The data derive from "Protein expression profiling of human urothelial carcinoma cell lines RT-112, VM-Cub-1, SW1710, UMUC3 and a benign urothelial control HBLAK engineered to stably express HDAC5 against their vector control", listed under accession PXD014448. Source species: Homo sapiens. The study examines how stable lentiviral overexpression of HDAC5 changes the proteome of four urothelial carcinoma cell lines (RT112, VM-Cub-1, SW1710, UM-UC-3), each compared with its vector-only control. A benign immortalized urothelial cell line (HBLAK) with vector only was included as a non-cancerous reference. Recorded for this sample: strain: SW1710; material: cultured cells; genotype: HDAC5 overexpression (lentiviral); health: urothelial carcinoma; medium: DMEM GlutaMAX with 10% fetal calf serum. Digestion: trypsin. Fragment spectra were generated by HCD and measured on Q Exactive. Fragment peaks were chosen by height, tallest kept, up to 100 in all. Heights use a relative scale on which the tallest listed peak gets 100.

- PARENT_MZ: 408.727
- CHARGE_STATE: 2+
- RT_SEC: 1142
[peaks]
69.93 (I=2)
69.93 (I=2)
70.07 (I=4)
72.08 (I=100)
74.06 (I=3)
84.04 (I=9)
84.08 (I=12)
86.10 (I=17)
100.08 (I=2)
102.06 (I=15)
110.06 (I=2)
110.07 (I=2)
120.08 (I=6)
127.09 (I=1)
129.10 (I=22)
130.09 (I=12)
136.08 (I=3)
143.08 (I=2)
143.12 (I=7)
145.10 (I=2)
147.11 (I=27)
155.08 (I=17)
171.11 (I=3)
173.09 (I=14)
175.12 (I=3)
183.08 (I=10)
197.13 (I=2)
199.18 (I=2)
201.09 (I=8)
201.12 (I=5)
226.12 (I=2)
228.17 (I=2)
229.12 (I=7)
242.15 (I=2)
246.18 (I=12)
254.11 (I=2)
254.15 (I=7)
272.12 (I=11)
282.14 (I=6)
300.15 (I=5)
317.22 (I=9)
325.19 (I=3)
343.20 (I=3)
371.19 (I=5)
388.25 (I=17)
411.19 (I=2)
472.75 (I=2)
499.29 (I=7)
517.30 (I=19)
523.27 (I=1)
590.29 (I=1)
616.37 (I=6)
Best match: EAVEAAVK
Confidence in the match: 0.99
PTMs: none | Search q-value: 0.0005 | Source protein: Nicotinamide N-methyltransferase (NNMT, P40261) | Protein positions: 219-226
What each peak is:
72.08  imm V
147.11  y1
129.10  y1-H2O
517.30  y5
388.25  y4
102.06  a1
173.09  a2
84.08  imm K-NH3
246.18  y2
130.09  y1-NH3
272.12  EAA internal
183.08  b2-H2O
84.04  imm E-H2O
317.22  y3
201.09  b2
229.12  VE internal
499.29  y5-H2O
143.12  AV-CO internal
616.37  y6
282.14  b3-H2O
371.19  AVEA internal
201.12  VE-CO internal
300.15  b3
171.11  AV internal
411.19  b4-H2O
228.17  y2-H2O
254.11  EAA-H2O internal
143.08  AA internal
242.15  AAV internal